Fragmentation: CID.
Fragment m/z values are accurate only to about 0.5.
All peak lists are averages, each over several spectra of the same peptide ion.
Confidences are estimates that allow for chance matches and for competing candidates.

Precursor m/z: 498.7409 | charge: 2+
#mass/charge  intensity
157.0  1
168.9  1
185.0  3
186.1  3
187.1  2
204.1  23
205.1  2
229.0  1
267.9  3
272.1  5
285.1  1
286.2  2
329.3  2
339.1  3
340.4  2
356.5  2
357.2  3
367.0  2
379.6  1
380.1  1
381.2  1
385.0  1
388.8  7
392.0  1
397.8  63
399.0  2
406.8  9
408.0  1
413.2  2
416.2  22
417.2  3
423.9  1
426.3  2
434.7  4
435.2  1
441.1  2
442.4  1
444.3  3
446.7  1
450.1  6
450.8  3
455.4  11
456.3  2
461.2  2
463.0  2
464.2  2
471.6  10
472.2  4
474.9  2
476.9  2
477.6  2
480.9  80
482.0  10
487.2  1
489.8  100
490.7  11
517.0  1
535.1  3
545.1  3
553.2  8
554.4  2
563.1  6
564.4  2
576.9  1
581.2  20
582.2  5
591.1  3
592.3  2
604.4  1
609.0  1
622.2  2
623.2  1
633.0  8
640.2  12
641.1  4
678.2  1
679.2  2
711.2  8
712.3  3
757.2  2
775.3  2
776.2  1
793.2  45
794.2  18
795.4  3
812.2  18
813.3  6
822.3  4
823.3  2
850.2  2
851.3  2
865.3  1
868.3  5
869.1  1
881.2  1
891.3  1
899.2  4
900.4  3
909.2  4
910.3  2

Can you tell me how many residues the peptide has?
It contains 10 residues.

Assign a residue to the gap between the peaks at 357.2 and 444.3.
Gap of 87.1 observed, consistent with residue mass 87.0 for serine (S).

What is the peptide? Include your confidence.
PSTASHPDGK (prob. 0.99)

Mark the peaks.
* 185.0 = b2
* 204.1 = y2
* 339.1 = b4-H2O
* 357.2 = b4
* 406.8 = y8^2
* 416.2 = y4
* 417.2 = y4 13C
* 444.3 = b5
* 489.8 = precursor-H2O^2
* 535.1 = y5-H2O
* 563.1 = b6-H2O
* 581.2 = b6
* 582.2 = b6 13C
* 622.2 = y6-H2O
* 640.2 = y6
* 641.1 = y6 13C
* 711.2 = y7
* 712.3 = y7 13C
* 793.2 = b8
* 794.2 = b8 13C
* 812.2 = y8
* 813.3 = y8 13C
* 899.2 = y9

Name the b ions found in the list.
b2, b4, b5, b6 and b8.